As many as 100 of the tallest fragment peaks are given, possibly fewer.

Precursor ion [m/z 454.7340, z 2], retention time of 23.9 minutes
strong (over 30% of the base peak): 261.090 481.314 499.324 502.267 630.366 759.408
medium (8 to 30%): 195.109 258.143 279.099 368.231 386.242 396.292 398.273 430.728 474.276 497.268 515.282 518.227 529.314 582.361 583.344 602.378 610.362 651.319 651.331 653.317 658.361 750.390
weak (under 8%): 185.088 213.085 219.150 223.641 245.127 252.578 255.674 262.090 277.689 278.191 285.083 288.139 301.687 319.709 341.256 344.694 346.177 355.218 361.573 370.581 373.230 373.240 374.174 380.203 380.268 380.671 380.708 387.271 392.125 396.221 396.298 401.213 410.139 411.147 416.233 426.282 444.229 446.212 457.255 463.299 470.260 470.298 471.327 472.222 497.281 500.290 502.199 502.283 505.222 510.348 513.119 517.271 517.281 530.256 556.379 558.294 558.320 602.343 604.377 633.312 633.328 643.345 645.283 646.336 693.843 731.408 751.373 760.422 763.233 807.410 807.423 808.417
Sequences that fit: {"TGVKIMEM": "99%"}
Mods: none | Formula: C38H69N9O12S2 | Mass error: +3.0 ppm | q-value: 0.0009 | Precursor neutral mass: 907.453 Da | Order not shown by the fragments: none
Peak identities:
- 499.324: b5
- 630.366: b6
- 759.408: b7
- 481.314: b5-H2O
- 261.090: y2-H2O
- 502.267: internal KIME
- 651.319: y5
- 750.390: y6
- 386.242: b4
- 368.231: b4-H2O
- 398.273: internal GVKI
- 279.099: y2
- 258.143: b3
- 374.174: internal IME
- 505.222: y4-H2O
- 807.410: y7
- 341.256: internal VKI
- 410.139: y3
- 446.212: prec-NH3 2+
- 633.312: y5-H2O
- 731.408: a7
- 380.203: b7 2+
- 392.125: y3-H2O
- 471.327: a5

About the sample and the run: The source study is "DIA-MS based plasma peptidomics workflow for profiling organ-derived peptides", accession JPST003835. Source organism: Mus musculus. Sample details: material: plasma; extract: endogenous peptide extract. These are peptides measured without any protease digest. These spectra were measured on timsTOF HT.